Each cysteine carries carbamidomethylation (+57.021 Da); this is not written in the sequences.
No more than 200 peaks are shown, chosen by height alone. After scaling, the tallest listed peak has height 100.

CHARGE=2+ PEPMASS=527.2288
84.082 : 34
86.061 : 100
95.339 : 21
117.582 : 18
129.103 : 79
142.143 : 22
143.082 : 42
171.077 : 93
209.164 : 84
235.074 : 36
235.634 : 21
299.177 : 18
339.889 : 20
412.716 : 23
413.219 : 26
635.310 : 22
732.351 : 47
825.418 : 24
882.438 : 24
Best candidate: M(+15.99)SSPTETER
How sure: 90%
Modifications: oxidation on M1; Explained intensity: 26%; Backbone bonds with an ion: 3 of 8; Protein match: Protein S100 (S100A11, A0ABI7ZF55); Residues: 4-12; Precursor neutral mass: 1052.443 Da; Residues whose order the peaks leave open: M1-S2, T5-R9
Fragment matches: 171.077 [b(2)-CH4SO], 235.074 [b(2)], 635.310 [y(5)], 732.351 [y(6)]

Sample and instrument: Origin (species): Felis catus. Recorded for this sample: material: brain tissue; health: healthy. Enzymatic digestion was performed using trypsin. The instrument in this experiment was Q Exactive HF; ions were fragmented by HCD.